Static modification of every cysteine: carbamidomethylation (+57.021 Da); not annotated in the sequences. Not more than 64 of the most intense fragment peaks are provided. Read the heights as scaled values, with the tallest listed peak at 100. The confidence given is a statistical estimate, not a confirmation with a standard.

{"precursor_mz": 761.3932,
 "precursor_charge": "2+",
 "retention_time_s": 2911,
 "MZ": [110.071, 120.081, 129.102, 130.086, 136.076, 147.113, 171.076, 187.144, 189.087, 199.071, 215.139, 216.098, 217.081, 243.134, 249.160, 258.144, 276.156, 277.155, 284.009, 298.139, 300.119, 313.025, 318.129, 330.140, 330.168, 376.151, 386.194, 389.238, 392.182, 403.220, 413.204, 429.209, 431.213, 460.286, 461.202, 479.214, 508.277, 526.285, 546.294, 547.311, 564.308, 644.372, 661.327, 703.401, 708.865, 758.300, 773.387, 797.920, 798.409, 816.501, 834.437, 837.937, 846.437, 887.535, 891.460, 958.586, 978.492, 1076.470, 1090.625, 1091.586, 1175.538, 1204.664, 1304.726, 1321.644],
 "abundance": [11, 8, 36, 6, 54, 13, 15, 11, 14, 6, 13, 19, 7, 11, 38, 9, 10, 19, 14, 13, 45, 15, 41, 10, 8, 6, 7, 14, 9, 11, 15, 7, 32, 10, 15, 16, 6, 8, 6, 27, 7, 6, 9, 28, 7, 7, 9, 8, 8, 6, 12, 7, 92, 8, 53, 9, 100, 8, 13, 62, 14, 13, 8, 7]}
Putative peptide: TSELLSGMGVSALEK
Certainty: confident
Also possible: n/a
PTMs: none
Molecular formula: C64H112N16O24S
Calculated mass: 1520.7756 Da
Cleavages seen: 11 of 14
Protein match: S-phase kinase-associated protein 2 (SKP2, Q13309)
Location: 29-43
Organism: Homo sapiens
Observed mass: 1520.772 Da
Order not fixed by the main ion series: T1-S2, G9-V10, S11-A12
Labelled peaks: y1-H2O 129.102, y1-NH3 130.086, y1 147.113, b2-H2O 171.076, b2 189.087, internal-SE-H2O 199.071, internal-EL-CO 215.139, internal-SE 217.081, internal-EL 243.134, y2-H2O 258.144, y2 276.156, b3-H2O 300.119, b3 318.129, internal-SEL 330.168, y3 389.238, a4 403.220, b4-H2O 413.204, b4 431.213, b5-H2O 526.285, y11^2 546.294, y5 547.311, y7 703.401, y8 834.437, y9 891.460, y10 978.492, y11 1091.586, y12 1204.664

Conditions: Source organism: Homo sapiens. Enzymatic digestion was performed using trypsin. The peptide ions were fragmented by HCD.